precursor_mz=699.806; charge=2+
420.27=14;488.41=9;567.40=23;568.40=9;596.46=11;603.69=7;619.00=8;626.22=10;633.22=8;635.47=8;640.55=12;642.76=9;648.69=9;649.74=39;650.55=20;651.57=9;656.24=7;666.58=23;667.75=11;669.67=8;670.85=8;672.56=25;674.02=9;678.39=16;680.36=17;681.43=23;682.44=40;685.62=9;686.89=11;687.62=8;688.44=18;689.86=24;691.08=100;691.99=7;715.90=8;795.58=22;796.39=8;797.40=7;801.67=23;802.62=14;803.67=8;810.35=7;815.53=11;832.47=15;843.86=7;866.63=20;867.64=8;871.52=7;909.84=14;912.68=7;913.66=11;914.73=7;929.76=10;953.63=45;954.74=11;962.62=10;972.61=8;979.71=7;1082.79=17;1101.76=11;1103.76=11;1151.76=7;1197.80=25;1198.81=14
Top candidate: NSDESAEVFSADK
Confidence in the match: 99%
Calculated mass: 1397.5947 Da; Cleavages seen: 8 of 12; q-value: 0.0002; Precursor neutral mass: 1397.597 Da; Stretches of unproven order: N1-S2, S10-K13
Ions assigned:
420.27	y4
567.40	y5
666.58	y6
795.58	y7
866.63	y8
953.63	y9
1082.79	y10
1197.80	y11
832.47	b8
979.71	b9
815.53	b8-NH3
962.62	b9-NH3
691.08	parent-H2O 2+
568.40	y5 isotope
667.75	y6 isotope
796.39	y7 isotope
867.64	y8 isotope
954.74	y9 isotope
1198.81	y11 isotope

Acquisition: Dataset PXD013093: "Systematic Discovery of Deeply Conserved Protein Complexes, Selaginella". The sample was prepared from Selaginella moellendorffii. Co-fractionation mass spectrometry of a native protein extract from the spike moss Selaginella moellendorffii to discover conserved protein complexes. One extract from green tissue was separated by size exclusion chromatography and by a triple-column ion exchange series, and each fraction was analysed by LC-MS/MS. Proteolysis was carried out with trypsin. Run on Orbitrap Fusion Lumos. MS2 resolution: low (0.5 m/z tolerance).